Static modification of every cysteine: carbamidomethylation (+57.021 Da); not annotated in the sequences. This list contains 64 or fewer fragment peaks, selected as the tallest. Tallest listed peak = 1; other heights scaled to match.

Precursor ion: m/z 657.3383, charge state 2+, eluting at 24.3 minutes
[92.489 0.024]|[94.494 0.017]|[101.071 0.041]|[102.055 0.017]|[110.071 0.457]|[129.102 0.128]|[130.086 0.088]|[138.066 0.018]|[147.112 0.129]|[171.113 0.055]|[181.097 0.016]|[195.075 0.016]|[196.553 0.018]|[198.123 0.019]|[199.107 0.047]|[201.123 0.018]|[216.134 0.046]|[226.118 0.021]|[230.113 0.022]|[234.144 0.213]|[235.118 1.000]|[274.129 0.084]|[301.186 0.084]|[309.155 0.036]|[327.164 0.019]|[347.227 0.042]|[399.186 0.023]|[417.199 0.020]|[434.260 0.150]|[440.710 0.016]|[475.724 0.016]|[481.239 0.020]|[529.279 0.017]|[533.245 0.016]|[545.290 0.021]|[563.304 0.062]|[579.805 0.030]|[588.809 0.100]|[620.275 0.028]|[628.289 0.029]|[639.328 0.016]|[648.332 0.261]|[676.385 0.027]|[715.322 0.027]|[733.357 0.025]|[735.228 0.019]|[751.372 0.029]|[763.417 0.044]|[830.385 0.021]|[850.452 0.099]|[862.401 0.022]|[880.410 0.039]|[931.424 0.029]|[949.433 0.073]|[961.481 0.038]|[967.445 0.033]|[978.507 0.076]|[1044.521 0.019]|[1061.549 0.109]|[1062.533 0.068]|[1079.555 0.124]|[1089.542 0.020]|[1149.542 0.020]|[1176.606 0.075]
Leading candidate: HPTQSSIESLSK
Certainty: secure
Mods: none | Molecular formula: C55H92N16O21 | Intensity explained: 87% | Source protein: Ceramide synthase 2a (CERS2, A0A671UH42) | Position in protein: 94-105 | Residues whose order the peaks leave open: none
Ion assignments: y1 = 147.112; y2 = 234.144; y3 = 347.227; y4 = 434.260; y5 = 563.304; y6 = 676.385; y7 = 763.417; y8 = 850.452; y9 = 978.507; y10 = 1079.555; y11 = 1176.606; y11(2+) = 588.809; b2 = 235.118; b7 = 751.372; b8 = 880.410; b8(2+) = 440.710; b9 = 967.445; y1-H2O = 129.102; y1-NH3 = 130.086; y2-H2O = 216.134; y5-H2O = 545.290; y9-NH3 = 961.481; y9-NH3(2+) = 481.239; y10-H2O = 1061.549; y11-H2O(2+) = 579.805; b5-H2O = 533.245; b6-H2O = 620.275; b7-H2O = 733.357; b8-H2O = 862.401; b9-H2O = 949.433; b11-H2O = 1149.542; parent-H2O(2+) = 648.332; int(PT-CO) = 171.113; int(PT-H2O) = 181.097; int(PT) = 199.107; int(SI) = 201.123; int(TQ) = 230.113; int(PTQ-H2O) = 309.155; int(PTQ) = 327.164; int(SSIE) = 417.199; Imm-Q = 101.071; Imm-E = 102.055; Imm-H = 110.071

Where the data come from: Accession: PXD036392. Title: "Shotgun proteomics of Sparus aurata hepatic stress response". This one is from Sparus aurata. Liver proteins extracted in urea/thiourea/CHAPS, cleaned up, SP3 digestion with Trypsin/LysC; 500 ng peptides on nanoLC (50 cm C18 EASY-Spray) coupled to Q Exactive, positive-mode DDA top-10 HCD, label-free. Recorded for this sample: material: liver; trial: hypoxia; time: 48 h. The proteins were cleaved with trypsin. Which instrument? Q Exactive.